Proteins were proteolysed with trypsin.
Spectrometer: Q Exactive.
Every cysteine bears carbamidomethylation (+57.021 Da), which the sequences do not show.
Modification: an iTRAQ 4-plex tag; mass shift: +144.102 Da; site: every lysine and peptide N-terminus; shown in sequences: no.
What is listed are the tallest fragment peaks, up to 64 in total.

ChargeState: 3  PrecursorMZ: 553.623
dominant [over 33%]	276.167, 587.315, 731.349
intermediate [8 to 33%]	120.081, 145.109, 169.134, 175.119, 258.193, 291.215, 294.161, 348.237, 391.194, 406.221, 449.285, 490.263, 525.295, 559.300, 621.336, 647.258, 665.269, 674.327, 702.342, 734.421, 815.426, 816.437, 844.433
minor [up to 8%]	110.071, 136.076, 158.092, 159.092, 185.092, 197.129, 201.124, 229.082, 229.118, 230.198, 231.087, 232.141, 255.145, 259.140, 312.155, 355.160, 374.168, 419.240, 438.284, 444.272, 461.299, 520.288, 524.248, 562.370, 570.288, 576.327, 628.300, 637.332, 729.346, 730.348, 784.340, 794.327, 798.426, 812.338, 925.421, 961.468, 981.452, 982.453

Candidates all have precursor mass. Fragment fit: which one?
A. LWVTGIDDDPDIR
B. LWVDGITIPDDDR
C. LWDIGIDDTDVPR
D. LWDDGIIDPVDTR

It is D, LWDDGIIDPVDTR. Ion matches (b and y): 4 for A, 4 for B, 7 for C and 14 for D.

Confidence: 0.99
Fragment annotation: {"y1 +R": 175.119, "y2 +T": 276.167, "y3 +D": 391.194, "y4 +V": 490.263, "y5 +P": 587.315, "y5^2": 294.161, "y6 +D": 702.342, "y7 +I": 815.426, "b1 +L": 258.193, "b2 +W": 444.272, "b3 +D": 559.300, "b4 +D": 674.327, "b5 +G": 731.349, "b6 +I": 844.433, "y1-NH3": 158.092, "y2-NH3": 259.140, "y3-NH3": 374.168, "y5-NH3": 570.288, "a1": 230.198, "a6": 816.437, "int. PV-CO": 169.134, "int. PV": 197.129, "int. ID-CO": 201.124, "int. ID": 229.118, "int. DPV": 312.155, "imm. W": 159.092, "whole tag": 145.109}